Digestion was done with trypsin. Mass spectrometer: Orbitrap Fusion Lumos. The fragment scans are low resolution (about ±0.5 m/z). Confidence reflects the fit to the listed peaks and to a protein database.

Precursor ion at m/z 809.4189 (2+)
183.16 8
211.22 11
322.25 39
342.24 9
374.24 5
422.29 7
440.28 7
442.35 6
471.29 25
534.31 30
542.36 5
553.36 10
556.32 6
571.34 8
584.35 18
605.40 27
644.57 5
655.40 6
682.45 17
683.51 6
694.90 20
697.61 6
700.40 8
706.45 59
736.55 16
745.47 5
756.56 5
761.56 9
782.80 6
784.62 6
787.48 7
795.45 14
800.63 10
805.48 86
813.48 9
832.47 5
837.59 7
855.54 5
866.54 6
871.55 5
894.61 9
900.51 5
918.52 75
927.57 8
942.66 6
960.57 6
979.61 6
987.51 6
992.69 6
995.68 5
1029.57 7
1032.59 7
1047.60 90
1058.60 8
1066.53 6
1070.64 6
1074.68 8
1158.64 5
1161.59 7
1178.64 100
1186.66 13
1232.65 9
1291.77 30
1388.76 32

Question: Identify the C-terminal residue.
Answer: Arginine, symbol R.

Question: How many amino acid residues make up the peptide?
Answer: It has 15 residues.

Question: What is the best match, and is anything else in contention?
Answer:
- AGTPLMEIVTAPDFR | firm

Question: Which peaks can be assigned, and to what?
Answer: 322.25 y2 | 422.29 b5-H2O | 440.28 b5 | 534.31 y4 | 553.36 b6-H2O | 571.34 b6 | 605.40 y5 | 682.45 b7-H2O | 683.51 b7-H2O isotope | 694.90 y12++ | 700.40 b7 | 706.45 y6 | 736.55 y13-H2O++ | 745.47 y13++ | 787.48 y7-H2O | 795.45 b8-H2O | 800.63 precursor-H2O++ | 805.48 y7 | 813.48 b8 | 894.61 b9-H2O | 900.51 y8-H2O | 918.52 y8 | 995.68 b10-H2O | 1029.57 y9-H2O | 1047.60 y9 | 1066.53 b11-H2O | 1161.59 y10-NH3 | 1178.64 y10 | 1291.77 y11 | 1388.76 y12

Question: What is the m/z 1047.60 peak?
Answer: Ion y9 is the peak at m/z 1047.60: the last 9 residues (EIVTAPDFR), charge 1+.